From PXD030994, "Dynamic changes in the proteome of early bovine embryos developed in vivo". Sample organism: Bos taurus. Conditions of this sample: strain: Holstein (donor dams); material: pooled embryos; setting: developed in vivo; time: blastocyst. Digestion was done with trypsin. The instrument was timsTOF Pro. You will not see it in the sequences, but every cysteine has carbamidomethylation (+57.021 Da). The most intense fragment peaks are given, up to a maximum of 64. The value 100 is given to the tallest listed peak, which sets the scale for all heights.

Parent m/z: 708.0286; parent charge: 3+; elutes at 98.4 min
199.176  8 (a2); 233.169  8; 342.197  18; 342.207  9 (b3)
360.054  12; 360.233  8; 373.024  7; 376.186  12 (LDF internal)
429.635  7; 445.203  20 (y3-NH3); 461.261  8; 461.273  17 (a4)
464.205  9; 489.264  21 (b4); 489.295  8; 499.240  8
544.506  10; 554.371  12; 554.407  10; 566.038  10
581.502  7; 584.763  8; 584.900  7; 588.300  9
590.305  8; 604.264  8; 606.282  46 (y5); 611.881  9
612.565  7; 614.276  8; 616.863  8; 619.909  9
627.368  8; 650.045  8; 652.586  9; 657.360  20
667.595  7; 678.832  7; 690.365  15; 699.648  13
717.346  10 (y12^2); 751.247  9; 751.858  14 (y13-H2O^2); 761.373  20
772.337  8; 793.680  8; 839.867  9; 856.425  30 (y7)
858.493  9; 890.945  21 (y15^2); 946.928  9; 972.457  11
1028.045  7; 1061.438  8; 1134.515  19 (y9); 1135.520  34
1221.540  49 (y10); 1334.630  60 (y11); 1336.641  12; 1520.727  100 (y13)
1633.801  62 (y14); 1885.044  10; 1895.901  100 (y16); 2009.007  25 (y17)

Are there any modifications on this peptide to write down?
Nope.

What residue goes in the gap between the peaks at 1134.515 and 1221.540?
A residue mass of 87.032, that of serine (S), matches the observed gap of 87.025.

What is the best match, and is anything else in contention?
LLDFISVLSYDLHGSWEK
Certainty: 0.99

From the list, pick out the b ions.
b3 and b4.

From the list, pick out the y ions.
y5, y7, y9, y10, y11, y12, y13, y14, y15, y16 and y17.

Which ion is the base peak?
m/z 1895.901 = y16; the last 16 residues (DFISVLSYDLHGSWEK), charge 1+.